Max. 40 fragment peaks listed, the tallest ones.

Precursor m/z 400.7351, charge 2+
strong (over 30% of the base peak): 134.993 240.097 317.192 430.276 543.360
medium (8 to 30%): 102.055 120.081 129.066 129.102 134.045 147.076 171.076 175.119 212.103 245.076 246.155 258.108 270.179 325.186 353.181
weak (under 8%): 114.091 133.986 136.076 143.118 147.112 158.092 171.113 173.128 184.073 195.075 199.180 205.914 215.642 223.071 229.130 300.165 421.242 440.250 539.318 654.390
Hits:
  EQLIAAR - 0.95
  EQLLAAR - 0.05
PTMs: none | Monoisotopic mass: 799.4552 Da | Bond coverage: 5 of 6 | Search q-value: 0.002 | Neutral mass: 799.456 Da | Stretches of unproven order: E1-Q2
Interpreted peaks for the first candidate:
317.19	y3
543.36	y5
430.28	y4
240.10	b2-H2O
353.18	b3-H2O
102.06	a1
175.12	y1
246.16	y2
258.11	b2
654.39	y6-NH3
300.17	y3-NH3
158.09	y1-NH3
229.13	y2-NH3
215.64	y4 2+

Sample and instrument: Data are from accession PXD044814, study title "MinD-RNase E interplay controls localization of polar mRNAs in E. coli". Sampled organism(s): Escherichia coli. Recorded for this sample: strain: chi1488 (minicell-producing); material: minicells (cell poles); extract: anti-GFP pull-down of MS2-GFP-bound RNA, on-bead tryptic digest. The peptides result from digestion with trypsin. The instrument in this experiment was Q Exactive Plus. Multiply charged fragments may be listed at their singly charged m/z, since the data were charge-deconvoluted.